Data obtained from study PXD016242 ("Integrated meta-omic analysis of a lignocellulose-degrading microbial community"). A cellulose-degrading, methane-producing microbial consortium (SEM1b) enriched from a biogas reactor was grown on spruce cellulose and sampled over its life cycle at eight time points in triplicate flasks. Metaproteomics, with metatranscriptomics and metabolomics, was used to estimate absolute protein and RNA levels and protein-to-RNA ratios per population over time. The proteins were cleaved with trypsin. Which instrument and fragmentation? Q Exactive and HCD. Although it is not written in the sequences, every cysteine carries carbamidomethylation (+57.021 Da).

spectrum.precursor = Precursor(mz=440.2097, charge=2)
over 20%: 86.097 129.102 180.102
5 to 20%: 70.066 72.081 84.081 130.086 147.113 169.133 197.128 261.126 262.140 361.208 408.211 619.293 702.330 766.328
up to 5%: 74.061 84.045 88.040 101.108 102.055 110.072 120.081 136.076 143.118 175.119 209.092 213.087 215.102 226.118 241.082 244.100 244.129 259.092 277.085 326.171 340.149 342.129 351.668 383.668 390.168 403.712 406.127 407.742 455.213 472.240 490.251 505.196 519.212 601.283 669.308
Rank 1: LM[Oxidation]EEVDK - high
Calculated monoisotopic mass: 878.4055 Da | Explained intensity: 80% | Residues the ladder does not order: none
Assigned peaks: imm. L/I at 86.097, y1-H2O at 129.102, y1 at 147.113, imm. K-NH3 at 84.081, y5 at 619.293, p-CH4SO++ at 408.211, y2 at 262.140, y1-NH3 at 130.086, b2-CH4SO at 197.128, y6 at 766.328, imm. V at 72.081, y6-CH4SO at 702.330, y3 at 361.208, b2 at 261.126, y5-H2O at 601.283, y4 at 490.251, y6-CH4SO++ at 351.668, int. M[Oxidation]EE at 406.127, int. EE at 259.092, int. M[Oxidation]E at 277.085, y2-H2O at 244.129, imm. E at 102.055, y4-H2O at 472.240, b6-CH4SO at 669.308, imm. D at 88.040, imm. E-H2O at 84.045, int. VD at 215.102, int. EE-H2O at 241.082, b3 at 390.168, b3-CH4SO at 326.171, y6++ at 383.668, b4-CH4SO at 455.213, imm. K at 101.108, b4 at 519.212, int. M[Oxidation]EEV at 505.196